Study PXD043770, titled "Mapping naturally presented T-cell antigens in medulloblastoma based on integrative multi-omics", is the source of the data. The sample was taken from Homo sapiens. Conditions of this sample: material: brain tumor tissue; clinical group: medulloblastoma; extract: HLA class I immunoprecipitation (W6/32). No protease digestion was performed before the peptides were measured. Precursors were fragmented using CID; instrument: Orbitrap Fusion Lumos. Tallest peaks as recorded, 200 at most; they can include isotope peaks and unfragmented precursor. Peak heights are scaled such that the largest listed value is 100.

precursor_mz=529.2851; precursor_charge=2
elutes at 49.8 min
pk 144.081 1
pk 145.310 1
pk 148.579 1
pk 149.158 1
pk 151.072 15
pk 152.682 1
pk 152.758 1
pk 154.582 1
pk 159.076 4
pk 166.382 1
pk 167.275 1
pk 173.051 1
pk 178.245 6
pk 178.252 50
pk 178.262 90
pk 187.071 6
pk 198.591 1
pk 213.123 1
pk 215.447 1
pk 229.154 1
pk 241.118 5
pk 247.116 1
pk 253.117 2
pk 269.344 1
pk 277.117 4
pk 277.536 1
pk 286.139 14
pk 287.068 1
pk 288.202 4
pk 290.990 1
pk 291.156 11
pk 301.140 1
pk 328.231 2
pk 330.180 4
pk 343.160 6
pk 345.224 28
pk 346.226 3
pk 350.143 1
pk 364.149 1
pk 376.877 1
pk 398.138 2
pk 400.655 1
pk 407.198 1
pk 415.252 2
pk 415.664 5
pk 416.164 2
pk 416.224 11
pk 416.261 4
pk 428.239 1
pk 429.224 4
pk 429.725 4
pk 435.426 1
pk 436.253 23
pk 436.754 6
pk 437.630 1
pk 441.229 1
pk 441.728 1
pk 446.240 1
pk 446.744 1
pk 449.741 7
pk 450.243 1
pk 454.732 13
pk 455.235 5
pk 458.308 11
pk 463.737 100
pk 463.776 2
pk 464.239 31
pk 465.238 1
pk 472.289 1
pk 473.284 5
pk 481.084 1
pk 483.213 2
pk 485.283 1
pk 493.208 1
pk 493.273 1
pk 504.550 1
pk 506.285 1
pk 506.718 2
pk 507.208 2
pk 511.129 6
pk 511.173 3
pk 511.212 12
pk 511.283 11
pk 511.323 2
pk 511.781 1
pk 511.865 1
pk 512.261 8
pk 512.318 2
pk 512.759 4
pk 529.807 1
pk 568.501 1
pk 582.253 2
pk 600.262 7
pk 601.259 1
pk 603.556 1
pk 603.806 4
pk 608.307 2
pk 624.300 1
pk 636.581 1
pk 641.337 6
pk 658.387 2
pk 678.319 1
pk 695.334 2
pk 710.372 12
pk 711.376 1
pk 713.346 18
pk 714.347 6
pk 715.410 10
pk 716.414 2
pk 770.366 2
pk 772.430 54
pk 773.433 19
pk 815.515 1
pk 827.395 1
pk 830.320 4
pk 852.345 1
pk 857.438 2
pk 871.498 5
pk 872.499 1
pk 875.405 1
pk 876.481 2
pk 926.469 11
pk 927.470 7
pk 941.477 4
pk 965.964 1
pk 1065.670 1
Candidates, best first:
1) DAVGGEALGRL 99%
Modifications: none; Precursor mass error: -0.7 ppm; Share of listed intensity explained: 52%; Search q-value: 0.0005; Source protein: Hemoglobin subunit delta (HBD, P02042); Protein's organism: Homo sapiens; Order taken from the database: D1-A2, E6-A7
Peak annotations: a2+ at 159.08 | b2+ at 187.07 | b3+ at 286.14 | y2+ at 288.20 | b4+ at 343.16 | y3+ at 345.22 | y3+ iso1 at 346.23 | y9++ at 436.25 | y9++ iso1 at 436.75 | b10-H2O++ at 454.73 | b10-H2O++ iso1 at 455.24 | y4+ at 458.31 | b10++ at 463.74 | b10++ iso1 at 464.24 | b6-H2O+ at 511.21 | y5-NH3+ at 512.32 | b7-H2O+ at 582.25 | b7+ at 600.26 | y6+ at 658.39 | b8-H2O+ at 695.33 | b8+ at 713.35 | b8+ iso1 at 714.35 | y7+ at 715.41 | y7+ iso1 at 716.41 | b9+ at 770.37 | y8+ at 772.43 | y8+ iso1 at 773.43 | y9+ at 871.50 | y9+ iso1 at 872.50 | b10+ at 926.47 | b10+ iso1 at 927.47